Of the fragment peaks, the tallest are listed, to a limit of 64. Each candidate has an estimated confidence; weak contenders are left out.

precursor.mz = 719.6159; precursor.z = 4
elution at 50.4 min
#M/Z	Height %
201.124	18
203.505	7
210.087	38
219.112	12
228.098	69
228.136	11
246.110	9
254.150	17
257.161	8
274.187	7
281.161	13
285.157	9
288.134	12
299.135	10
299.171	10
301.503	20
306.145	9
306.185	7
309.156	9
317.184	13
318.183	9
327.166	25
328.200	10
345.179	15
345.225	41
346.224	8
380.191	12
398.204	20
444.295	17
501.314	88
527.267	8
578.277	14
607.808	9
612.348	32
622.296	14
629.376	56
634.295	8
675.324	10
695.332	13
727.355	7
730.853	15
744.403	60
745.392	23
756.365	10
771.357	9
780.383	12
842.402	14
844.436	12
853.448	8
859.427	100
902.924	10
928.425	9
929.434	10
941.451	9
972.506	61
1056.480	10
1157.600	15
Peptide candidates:
- GSTVAFSVDGIHPHDVGQVLDDQGVAVR: 0.90
Chemical formula: C124H195N37O42 | Backbone bonds with an ion: 11 of 27 | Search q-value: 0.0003 | Observed mass: 2874.434 Da | Order not shown by the fragments: G1-T3, A5-Q18, V27-R28
What each peak is: internal TV = 201.124; internal AF = 219.112; b3-18 = 228.098; internal QV = 228.136; b3 = 246.110; y2-17 = 257.161; y2 = 274.187; internal VGQ = 285.157; internal AFS-18 = 288.134; internal AFS = 306.145; a4 = 317.184; internal VAF = 318.183; b4-18 = 327.166; y3-17 = 328.200; b4 = 345.179; y3 = 345.225; b5-18 = 398.204; y4 = 444.295; y5 = 501.314; y6-17 = 612.348; y6 = 629.376; internal PHDVGQ = 634.295; y7 = 744.403; y8-17 = 842.402; y24(3+) = 844.436; y8 = 859.427; b18(2+) = 902.924; y9 = 972.506

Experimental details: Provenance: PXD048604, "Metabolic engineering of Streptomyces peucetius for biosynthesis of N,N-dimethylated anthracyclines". Sample source (organism): Streptomyces peucetius subsp. caesius. enzyme=trypsin. Note that the data were acquired on Q Exactive HF with HCD fragmentation.